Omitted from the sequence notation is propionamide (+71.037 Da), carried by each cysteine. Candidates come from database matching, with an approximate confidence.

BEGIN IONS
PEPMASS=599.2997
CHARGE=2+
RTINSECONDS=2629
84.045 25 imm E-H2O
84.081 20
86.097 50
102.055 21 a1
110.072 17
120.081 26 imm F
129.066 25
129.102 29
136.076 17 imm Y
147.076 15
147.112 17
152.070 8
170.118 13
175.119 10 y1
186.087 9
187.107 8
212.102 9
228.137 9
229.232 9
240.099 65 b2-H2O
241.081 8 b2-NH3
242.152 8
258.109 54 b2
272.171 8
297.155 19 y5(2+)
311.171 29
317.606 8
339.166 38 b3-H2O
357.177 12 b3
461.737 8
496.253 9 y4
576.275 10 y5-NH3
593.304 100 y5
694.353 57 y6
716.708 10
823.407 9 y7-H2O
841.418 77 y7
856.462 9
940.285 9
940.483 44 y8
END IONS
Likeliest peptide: EQVFTPYTGR (confidence 99%)
Mods: none
Chemical formula: C54H80N14O17
Calculated mass: 1196.5826 Da
Bond coverage: 6 of 9
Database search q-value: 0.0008

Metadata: Sample organism: Bos taurus. Sample details: strain: German Holstein; material: kidney cortex and medulla; medium: total mixed ration, 15% crude protein. Proteins were digested with trypsin. The peptides were measured on Q Exactive HF.